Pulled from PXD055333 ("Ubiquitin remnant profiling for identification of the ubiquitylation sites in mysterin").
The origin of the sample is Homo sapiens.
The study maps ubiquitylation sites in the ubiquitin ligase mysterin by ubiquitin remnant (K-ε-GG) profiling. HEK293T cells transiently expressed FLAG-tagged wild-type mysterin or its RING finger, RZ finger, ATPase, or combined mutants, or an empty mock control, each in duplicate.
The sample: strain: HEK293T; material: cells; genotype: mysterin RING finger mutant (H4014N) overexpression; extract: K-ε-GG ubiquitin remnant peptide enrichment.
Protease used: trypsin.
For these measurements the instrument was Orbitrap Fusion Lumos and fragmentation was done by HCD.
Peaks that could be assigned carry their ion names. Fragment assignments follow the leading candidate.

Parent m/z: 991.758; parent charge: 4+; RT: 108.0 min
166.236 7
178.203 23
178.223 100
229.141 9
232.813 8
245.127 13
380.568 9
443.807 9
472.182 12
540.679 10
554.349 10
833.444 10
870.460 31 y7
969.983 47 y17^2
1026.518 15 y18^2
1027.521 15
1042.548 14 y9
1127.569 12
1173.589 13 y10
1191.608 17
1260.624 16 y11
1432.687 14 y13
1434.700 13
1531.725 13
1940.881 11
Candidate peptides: {"ALQYEYASK[GG]GIFVQSLIPFYVATSMTAPSNFLHR": "60%"}